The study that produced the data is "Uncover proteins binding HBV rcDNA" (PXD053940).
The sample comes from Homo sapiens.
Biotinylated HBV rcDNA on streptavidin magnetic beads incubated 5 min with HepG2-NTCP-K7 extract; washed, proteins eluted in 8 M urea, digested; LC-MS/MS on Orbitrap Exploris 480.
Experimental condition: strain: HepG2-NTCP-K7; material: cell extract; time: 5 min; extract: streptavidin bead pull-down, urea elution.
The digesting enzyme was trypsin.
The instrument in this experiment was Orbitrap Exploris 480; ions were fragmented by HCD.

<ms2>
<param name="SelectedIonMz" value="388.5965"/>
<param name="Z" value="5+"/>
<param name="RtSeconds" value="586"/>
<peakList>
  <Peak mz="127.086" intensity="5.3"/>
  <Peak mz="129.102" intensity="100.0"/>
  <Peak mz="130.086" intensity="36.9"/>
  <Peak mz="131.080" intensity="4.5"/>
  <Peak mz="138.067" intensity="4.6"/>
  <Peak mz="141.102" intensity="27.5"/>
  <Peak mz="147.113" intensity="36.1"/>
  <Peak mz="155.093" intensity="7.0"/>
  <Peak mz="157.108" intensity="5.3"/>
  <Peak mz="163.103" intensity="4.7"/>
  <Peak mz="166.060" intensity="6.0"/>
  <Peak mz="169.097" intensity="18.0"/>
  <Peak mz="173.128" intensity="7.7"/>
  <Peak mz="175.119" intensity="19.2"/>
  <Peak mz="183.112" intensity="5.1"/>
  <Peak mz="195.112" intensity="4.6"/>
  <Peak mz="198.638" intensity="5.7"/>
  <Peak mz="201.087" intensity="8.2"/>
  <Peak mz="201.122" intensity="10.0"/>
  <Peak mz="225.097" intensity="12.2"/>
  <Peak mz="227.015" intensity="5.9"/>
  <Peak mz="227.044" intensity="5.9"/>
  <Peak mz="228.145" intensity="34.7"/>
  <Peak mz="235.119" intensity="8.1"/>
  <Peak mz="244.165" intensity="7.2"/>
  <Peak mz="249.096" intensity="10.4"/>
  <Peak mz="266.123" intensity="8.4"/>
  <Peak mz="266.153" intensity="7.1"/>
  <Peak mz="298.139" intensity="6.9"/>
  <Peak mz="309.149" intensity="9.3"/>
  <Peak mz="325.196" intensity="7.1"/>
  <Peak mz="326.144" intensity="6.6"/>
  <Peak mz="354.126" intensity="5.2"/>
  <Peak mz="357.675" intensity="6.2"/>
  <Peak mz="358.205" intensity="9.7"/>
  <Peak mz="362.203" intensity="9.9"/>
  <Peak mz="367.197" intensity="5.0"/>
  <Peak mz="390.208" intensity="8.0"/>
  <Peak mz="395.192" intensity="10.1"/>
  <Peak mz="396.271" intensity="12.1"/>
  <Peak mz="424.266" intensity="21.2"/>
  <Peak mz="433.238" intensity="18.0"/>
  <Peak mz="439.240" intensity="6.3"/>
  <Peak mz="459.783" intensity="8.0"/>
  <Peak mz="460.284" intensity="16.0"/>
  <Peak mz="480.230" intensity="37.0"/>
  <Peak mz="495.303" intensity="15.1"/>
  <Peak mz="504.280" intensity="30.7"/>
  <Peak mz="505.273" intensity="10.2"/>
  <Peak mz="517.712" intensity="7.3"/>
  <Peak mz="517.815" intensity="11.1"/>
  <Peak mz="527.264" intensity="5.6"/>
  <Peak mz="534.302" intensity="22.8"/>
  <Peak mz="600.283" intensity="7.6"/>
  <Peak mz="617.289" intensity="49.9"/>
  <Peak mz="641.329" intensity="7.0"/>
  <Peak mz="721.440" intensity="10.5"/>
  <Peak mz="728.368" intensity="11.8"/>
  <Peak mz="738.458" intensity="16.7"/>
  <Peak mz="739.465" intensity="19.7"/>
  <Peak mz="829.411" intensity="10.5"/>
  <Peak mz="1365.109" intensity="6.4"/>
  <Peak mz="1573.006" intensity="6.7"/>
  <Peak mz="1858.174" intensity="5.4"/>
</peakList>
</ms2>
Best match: HRADHPPAEVTSHAASGAK
ID confidence: 99%
Modified residues: none | Elemental formula: C81H127N29O27 | Mass error: +0.3 ppm | Bonds covered: 10 of 18 | Source protein: LIM domain and actin-binding protein 1 (LIMA1, Q9UHB6) | Organism: Homo sapiens | Precursor neutral mass: 1937.946 Da | Order not shown by the fragments: H1-D4, P7-V10, S16-A18
Identified fragments:
129.102	y(1)-H2O
130.086	y(1)-NH3
147.113	y(1)
201.122	y(2)-NH3
298.139	PAE internal
309.149	b(5)++
326.144	TSH internal
357.675	b(6)++
362.203	y(4)
395.192	PPAE internal
433.238	y(5)
480.230	b(4)
504.280	y(6)
617.289	b(5)
641.329	y(7)
728.368	y(8)
829.411	y(9)